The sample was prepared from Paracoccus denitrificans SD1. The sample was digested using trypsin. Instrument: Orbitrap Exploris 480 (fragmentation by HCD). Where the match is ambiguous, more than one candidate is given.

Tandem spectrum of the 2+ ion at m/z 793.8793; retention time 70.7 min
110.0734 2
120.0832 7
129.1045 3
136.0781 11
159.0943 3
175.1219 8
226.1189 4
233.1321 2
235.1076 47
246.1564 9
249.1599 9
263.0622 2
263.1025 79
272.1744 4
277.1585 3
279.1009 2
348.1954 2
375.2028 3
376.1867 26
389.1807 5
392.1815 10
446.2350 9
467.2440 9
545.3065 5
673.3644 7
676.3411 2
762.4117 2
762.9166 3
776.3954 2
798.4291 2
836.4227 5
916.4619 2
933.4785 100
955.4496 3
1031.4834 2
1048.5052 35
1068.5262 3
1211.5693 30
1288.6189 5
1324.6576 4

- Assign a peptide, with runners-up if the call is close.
  DFLYDPYQVAEAR
How sure: high, 99%
Close rivals: none in contention

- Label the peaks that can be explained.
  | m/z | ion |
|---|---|
| 175.1219 | y1 |
| 246.1564 | y2 |
| 375.2028 | y3 |
| 446.2350 | y4 |
| 545.3065 | y5 |
| 673.3644 | y6 |
| 836.4227 | y7 |
| 933.4785 | y8 |
| 467.2440 | y8(2+) |
| 1048.5052 | y9 |
| 1211.5693 | y10 |
| 1324.6576 | y11 |
| 263.1025 | b2 |
| 376.1867 | b3 |
| 916.4619 | y8-NH3 |
| 1031.4834 | y9-NH3 |
| 235.1076 | a2 |
| 348.1954 | a3 |
| 389.1807 | int PYQ |
| 392.1815 | int LYD |
| 120.0832 | imm F |
| 136.0781 | imm Y |

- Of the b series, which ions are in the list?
  b2 and b3.

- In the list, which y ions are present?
  y1, y2, y3, y4, y5, y6, y7, y8, y9, y10 and y11.

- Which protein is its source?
  Indole-3-glycerol phosphate synthase (trpC, A1B3Y7), residues 120 to 132.

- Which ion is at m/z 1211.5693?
  Ion: y10. m/z: 1211.5693. Corresponds to the last 10 residues (YDPYQVAEAR), charge 1+.